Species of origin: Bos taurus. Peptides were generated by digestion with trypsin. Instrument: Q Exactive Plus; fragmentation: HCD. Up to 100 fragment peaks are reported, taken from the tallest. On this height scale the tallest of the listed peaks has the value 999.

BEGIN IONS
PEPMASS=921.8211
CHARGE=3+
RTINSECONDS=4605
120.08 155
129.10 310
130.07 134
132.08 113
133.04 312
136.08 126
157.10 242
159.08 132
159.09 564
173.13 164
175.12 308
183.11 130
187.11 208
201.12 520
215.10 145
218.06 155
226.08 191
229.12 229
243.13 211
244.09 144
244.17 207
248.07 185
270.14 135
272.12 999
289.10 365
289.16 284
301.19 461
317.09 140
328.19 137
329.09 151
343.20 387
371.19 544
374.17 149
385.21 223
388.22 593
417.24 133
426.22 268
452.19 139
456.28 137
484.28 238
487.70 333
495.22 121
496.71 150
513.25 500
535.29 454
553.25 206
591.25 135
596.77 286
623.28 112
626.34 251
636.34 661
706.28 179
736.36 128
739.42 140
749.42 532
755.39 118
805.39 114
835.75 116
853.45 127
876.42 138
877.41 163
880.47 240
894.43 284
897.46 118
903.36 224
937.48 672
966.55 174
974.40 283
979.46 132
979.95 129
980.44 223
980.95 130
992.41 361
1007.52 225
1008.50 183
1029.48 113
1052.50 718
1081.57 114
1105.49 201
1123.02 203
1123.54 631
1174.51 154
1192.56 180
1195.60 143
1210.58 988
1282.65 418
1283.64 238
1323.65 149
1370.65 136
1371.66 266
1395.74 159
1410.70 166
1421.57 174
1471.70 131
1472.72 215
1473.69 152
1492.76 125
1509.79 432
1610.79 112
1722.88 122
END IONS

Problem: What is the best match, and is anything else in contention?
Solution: GVDVIIEMLANVNLSNDLNLLSHGGR, almost certain

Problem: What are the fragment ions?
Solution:
a2: 129.10
b2: 157.10
y1: 175.12
b3: 272.12
y3: 289.16
int. DVI: 328.19
a4: 343.20
b4: 371.19
int. IEM: 374.17
y4: 426.22
a5: 456.28
b5: 484.28
y5: 513.25
y6: 626.34
y7: 739.42
y14(2+): 755.39
y17(2+): 897.46
y9: 966.55
y10: 1081.57
y11: 1195.60
y12: 1282.65
y13: 1395.74
y14-NH3: 1492.76
y14: 1509.79
y16: 1722.88

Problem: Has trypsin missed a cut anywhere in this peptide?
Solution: Count: 0.

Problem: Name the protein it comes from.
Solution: Zeta-crystallin (CRYZ, O97764), residues 217 to 242.

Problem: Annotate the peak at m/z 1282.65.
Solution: The identity of the m/z 1282.65 peak is y12: the last 12 residues (SNDLNLLSHGGR), charge 1+.